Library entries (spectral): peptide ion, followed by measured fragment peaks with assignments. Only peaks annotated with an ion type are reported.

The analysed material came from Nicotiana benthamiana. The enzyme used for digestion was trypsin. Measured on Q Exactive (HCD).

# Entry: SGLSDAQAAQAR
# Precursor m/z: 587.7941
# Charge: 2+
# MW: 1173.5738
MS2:
171.113|4 (int GL);
173.128|4 (int LS-CO);
175.119|14 (y1+);
187.071|4 (int DA);
200.103|5 (int AQ);
201.123|13 (int LS);
203.066|5 (int SD);
230.149|4 (a3+);
240.134|4 (b3-H2O+);
246.155|10 (y2+);
258.144|28 (b3+);
274.104|5 (int SDA);
316.151|4 (int LSD);
327.166|8 (b4-H2O+);
345.176|8 (b4+);
374.214|13 (y3+);
402.164|3 (int SDAQ);
442.190|8 (b5-H2O+);
445.251|30 (y4+);
460.203|4 (b5+);
513.233|7 (b6-H2O+);
516.288|51 (y5+);
627.321|7 (y6-NH3+);
644.347|50 (y6+);
698.363|4 (y7-NH3+);
715.384|60 (y7+);
813.378|3 (y8-NH3+);
830.410|53 (y8+);
899.431|7 (y9-H2O+);
900.419|9 (y9-NH3+);
917.442|100 (y9+)
Reliability: confident

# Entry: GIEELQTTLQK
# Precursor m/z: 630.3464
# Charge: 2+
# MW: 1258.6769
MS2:
171.113|100 (b2+);
258.145|35 (y2-NH3+);
275.171|34 (y2+);
300.155|83 (b3+);
388.255|29 (y3+);
429.197|38 (b4+);
489.305|44 (y4+);
590.360|95 (y5+);
700.406|97 (y6-H2O+);
718.411|86 (y6+);
831.487|99 (y7+);
960.529|85 (y8+);
1071.565|26 (y9-H2O+);
1089.575|90 (y9+)
Reliability: confident

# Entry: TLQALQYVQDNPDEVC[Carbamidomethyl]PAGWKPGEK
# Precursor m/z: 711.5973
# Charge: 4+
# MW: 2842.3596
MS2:
187.144|100 (a2+);
213.087|22 (int PD);
215.138|37 (b2+);
228.134|25 (int VQ);
242.150|18 (int LQ);
313.187|27 (int LQA);
342.129|33 (int PDE);
343.197|20 (b3+);
414.236|29 (b4+);
430.229|53 (y4+);
485.259|21 (y9++);
527.319|23 (b5+);
655.380|26 (b6+);
785.368|49 (y14++);
801.427|27 (y7+);
818.441|31 (b7+);
899.900|29 (y16++);
963.936|20 (y17++);
969.515|75 (y9+);
1129.543|33 (y10+)
Reliability: confident